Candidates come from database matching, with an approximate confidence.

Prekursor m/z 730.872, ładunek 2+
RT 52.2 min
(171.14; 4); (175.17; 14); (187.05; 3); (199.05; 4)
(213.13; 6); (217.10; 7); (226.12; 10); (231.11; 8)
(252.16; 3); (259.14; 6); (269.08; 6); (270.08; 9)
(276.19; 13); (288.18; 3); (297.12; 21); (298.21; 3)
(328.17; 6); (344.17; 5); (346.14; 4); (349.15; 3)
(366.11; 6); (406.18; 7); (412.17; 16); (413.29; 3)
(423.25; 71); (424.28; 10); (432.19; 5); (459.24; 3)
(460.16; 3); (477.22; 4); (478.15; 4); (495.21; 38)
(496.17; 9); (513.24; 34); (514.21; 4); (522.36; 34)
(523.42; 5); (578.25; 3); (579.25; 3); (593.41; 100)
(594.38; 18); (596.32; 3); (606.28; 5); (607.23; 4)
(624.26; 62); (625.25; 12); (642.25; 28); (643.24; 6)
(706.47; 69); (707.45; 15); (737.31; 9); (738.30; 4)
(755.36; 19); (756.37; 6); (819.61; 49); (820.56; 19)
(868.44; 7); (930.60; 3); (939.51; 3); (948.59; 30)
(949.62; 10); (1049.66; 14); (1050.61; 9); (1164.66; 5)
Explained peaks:
y1	175.17
y2	276.19
y3	423.25
y4	522.36
y5	593.41
y6	706.47
y7	819.61
y8	948.59
y9	1049.66
y10	1164.66
b2	226.12
b3	297.12
b4	412.17
b5	513.24
b6	642.25
b7	755.36
b8	868.44
b9	939.51
y2-17	259.14
y3-17	406.18
y8-18	930.60
b5-18	495.21
b6-18	624.26
b7-18	737.31
a3	269.08
b4 isotope	413.29
y3 isotope	424.28
b5 isotope	514.21
y4 isotope	523.42
y5 isotope	594.38
b6 isotope	643.24
y6 isotope	707.45
b7 isotope	756.37
y7 isotope	820.56
y8 isotope	949.62
y9 isotope	1050.61
Putative peptide: (pyro)-QNADTELIAVFTR
Reliability: secure
Elemental formula: C64H101N17O22 | Monoisotopic mass: 1459.7307 Da | Share of listed intensity explained: 85% | Cleavages seen: 11 of 12 | Organism: Ruminiclostridium cellulolyticum | Precursor neutral mass: 1459.729 Da | Residues the ladder does not order: Q1-N2

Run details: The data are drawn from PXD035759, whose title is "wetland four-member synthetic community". Sample conditions: organism: Ruminiclostridium cellulolyticum + Desulfovibrio vulgaris + Methanospirillum hungatei + Methanosaeta concilii; strain: H10 + Hildenborough + JF-1 + GP6; material: cells (quad-culture cell pellet); medium: modified VM medium with 10 g/L cellulose. Protease: trypsin. Recorded with HCD fragmentation (instrument: LTQ Orbitrap Elite). MS2 resolution: low (0.5 m/z tolerance).